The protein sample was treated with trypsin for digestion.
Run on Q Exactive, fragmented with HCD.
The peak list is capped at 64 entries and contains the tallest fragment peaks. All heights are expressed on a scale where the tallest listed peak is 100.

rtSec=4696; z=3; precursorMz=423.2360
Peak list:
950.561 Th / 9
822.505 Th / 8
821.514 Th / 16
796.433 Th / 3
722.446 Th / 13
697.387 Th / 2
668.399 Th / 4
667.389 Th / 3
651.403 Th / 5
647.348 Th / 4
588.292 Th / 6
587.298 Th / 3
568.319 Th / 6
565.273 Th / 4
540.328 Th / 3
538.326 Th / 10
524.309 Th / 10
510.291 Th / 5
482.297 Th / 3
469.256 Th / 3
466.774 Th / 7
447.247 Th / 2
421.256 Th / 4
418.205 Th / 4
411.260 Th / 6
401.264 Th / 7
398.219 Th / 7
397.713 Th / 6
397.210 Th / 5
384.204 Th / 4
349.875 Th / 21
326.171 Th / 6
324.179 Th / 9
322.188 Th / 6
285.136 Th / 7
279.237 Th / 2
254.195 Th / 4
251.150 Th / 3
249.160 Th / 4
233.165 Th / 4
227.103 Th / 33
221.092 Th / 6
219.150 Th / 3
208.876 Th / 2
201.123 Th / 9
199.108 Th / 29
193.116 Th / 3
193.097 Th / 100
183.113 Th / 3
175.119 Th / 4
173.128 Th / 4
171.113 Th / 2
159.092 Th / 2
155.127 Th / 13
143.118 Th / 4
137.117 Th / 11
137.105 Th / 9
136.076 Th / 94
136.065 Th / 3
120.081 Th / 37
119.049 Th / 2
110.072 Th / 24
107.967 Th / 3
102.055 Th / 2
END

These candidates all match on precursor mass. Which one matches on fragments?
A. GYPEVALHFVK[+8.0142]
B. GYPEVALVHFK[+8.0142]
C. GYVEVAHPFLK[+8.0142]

Answer: A
The number of matched b and y ions is 11 for A, 9 for B and 3 for C.

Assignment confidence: secure
Assigned peaks: 155.127 (y1), 254.195 (y2), 401.264 (y3), 538.326 (y4), 651.403 (y5), 722.446 (y6), 821.514 (y7), 411.260 (y7^2), 950.561 (y8), 524.309 (y9^2), 349.875 (y9^3), 221.092 (b2), 137.117 (y1-H2O), 466.774 (y8-H2O^2), 193.097 (a2), 143.118 (internal-VA-CO), 171.113 (internal-VA), 199.108 (internal-PE-CO), 227.103 (internal-PE), 251.150 (internal-LH), 285.136 (internal-HF), 322.188 (internal-ALH), 326.171 (internal-PEV), 384.204 (internal-HFV), 397.210 (internal-PEVA), 398.219 (internal-LHF), 421.256 (internal-VALH), 469.256 (internal-ALHF), 510.291 (internal-PEVAL), 647.348 (internal-PEVALH), 102.055 (imm. E), 110.072 (imm. H), 120.081 (imm. F), 136.076 (imm. Y)